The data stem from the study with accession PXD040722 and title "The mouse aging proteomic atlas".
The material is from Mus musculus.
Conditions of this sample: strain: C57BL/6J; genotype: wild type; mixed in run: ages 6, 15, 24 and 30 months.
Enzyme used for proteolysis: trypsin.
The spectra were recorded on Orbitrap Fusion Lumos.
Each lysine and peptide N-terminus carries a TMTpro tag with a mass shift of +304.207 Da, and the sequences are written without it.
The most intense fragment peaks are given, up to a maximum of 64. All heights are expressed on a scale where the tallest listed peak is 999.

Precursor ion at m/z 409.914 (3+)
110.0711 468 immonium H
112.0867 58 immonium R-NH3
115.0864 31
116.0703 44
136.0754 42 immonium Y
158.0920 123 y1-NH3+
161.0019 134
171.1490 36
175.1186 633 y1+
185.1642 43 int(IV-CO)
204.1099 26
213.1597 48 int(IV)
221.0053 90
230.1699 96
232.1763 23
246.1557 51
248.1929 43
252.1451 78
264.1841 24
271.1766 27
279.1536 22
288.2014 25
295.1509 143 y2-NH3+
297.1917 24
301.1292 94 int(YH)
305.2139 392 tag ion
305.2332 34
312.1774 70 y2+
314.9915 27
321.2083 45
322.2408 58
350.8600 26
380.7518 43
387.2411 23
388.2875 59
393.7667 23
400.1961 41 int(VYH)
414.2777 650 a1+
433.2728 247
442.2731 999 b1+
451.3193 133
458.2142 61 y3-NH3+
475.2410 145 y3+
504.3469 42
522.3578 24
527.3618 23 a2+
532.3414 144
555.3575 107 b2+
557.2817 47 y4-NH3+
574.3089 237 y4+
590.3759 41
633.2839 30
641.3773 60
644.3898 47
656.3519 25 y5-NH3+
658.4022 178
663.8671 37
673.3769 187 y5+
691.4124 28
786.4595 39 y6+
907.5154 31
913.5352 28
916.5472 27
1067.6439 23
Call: HIVVYHR (confident)
Modified residues: only the fixed ones; Calculated monoisotopic mass: 1226.7209 Da; Explained intensity: 68%; Backbone bonds with an ion: 6 of 6; From protein: Carnitine O-palmitoyltransferase 1, liver isoform (Cpt1a, P97742); Protein positions: 333-339; Protein's organism: Mus musculus; Neutral mass: 1226.720 Da; Residues whose order the peaks leave open: none